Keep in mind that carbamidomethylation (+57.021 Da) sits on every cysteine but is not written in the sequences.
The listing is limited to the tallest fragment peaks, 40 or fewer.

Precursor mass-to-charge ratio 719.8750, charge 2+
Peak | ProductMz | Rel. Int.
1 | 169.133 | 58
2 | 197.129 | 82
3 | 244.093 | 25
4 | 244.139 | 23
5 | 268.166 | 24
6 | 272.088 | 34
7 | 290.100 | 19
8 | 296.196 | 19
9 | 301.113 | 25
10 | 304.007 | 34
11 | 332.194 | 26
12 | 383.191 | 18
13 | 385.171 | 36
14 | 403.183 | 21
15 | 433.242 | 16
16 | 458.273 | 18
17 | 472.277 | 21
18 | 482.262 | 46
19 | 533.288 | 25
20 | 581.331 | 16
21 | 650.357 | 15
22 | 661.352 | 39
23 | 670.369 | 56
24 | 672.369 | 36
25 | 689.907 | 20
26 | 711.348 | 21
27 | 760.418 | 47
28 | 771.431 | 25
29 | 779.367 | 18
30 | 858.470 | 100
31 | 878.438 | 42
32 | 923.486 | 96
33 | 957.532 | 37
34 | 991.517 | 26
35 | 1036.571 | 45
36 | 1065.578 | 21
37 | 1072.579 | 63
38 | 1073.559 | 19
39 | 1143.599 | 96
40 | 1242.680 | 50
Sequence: DSSLLYVDITGQK
Probability correct: 99%
Chemical formula: C63H103N15O23
Mass error: +0.2 ppm
Matched intensity: 26%
Bond coverage: 7 of 12
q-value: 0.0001
Organism: Danio rerio
Precursor neutral mass: 1437.735 Da
Labelled peaks: 272.088: b3-H2O; 290.100: b3; 332.194: y3; 385.171: b4-H2O; 403.183: b4; 433.242: y4; 661.352: y6; 760.418: y7; 923.486: y8; 1036.571: y9

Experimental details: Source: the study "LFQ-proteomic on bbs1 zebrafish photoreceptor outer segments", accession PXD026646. The sample material stems from Danio rerio. Outer segments isolated from dissected retinae, sucrose gradient enrichment, iST kit digestion (trypsin), iRT spike-in; nanoLC C18 (M-Class) on Q Exactive HF-X, DDA top20 HCD, label-free quantification. Recorded for this sample: material: photoreceptor outer segments (retina); genotype: bbs1 knockout; time: adult, 5 months; extract: sucrose gradient enriched outer segments. The proteins underwent trypsin digestion. Fragmentation mode: HCD.